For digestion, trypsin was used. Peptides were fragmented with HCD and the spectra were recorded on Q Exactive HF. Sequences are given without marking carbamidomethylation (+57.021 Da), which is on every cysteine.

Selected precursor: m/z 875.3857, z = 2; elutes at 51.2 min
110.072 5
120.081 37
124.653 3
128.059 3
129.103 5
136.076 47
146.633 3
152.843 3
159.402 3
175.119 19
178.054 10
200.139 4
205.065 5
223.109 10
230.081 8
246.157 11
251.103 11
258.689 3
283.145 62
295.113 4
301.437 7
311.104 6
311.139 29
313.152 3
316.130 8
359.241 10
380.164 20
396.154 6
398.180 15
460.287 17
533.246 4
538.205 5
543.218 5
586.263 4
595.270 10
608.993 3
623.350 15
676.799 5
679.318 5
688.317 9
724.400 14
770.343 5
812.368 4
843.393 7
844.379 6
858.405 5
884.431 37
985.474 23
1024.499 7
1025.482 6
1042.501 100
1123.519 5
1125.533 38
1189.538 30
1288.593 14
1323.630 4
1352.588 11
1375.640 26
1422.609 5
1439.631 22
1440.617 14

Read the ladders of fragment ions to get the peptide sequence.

The precursor, m/z 875.3857 with charge state 2+, has neutral mass 1748.757 Da.

Start at 19.018 (water plus a proton) and follow the y series from the C-terminus:
y1 175.119: +156.101 = R
y2 246.157: +71.038 = A
y3 359.241: +113.084 = L/I
y4 460.287: +101.046 = T
y5 623.350: +163.063 = Y
y6 724.400: +101.050 = T
y7 884.431: +160.031 = C(+57.02)
y8 985.474: +101.043 = T
y9 1042.501: +57.027 = G
y10 1189.538: +147.037 = M(+15.99)
y11 1352.588: +163.050 = Y
y12 1439.631: +87.043 = S
From the final y ion to the whole peptide (MH+): 310.13 = a gap that could be F + Y

Together the steps give [310.13]SYM(+15.99)GTCTYTLAR, with each open stretch written as its mass. Read L as L or I.

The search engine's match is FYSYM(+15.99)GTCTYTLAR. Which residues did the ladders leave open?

310.13: FY, 310.132 by calculation
Peptide mass: 1748.754 Da (calculated).

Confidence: almost certain, 99%
Assigned peaks: 175.119 = y1 +R | 246.157 = y2 +A | 359.241 = y3 +L | 460.287 = y4 +T | 623.350 = y5 +Y | 724.400 = y6 +T | 884.431 = y7 +C | 985.474 = y8 +T | 1042.501 = y9 +G | 1189.538 = y10 +M(+15.99) | 595.270 = y10 2+ | 1352.588 = y11 +Y | 676.799 = y11 2+ | 1439.631 = y12 +S | 311.139 = b2 +FY | 1024.499 = y9-H2O | 1025.482 = y9-NH3 | 1125.533 = y10-CH4SO | 586.263 = y10-H2O 2+ | 1288.593 = y11-CH4SO | 1375.640 = y12-CH4SO | 1422.609 = y12-NH3 | 380.164 = b3-H2O | 543.218 = b4-H2O | 1440.617 = b12-CH4SO | 283.145 = a2 | 205.065 = internal M(+15.99)G | 223.109 = internal YS-CO | 251.103 = internal YS | 311.104 = internal YM(+15.99) | 120.081 = imm. F | 136.076 = imm. Y